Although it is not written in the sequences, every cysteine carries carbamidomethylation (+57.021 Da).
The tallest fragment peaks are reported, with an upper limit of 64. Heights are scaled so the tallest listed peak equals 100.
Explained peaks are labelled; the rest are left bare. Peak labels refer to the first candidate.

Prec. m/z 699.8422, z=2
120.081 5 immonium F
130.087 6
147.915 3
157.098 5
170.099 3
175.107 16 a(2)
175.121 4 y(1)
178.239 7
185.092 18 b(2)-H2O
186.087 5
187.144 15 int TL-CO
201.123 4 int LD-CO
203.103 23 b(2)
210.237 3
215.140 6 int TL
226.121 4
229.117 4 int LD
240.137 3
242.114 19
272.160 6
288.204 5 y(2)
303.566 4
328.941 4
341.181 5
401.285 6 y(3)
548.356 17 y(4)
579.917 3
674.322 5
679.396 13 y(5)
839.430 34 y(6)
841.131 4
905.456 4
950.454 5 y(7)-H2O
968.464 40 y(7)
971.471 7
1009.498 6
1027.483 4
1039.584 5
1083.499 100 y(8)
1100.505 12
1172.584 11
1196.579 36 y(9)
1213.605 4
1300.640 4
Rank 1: TTLDECMFLLR
Reliability: firm
Formula: C60H99N15O19S2
Explained intensity: 70%
Bonds covered: 9 of 10
Species: Trichoplusia ni
Neutral mass: 1397.670 Da

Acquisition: Species listed for the study: Spodoptera frugiperda and Trichoplusia ni. Experimental condition: strain: High Five; material: cells; extract: tryptic peptides, high pH reversed-phase prefractionated; method: MaxQuant Andromeda peak list, HCD FTMS. Enzyme: trypsin. Fragment peaks have been charge-reduced to 1+ wherever their charge could be determined.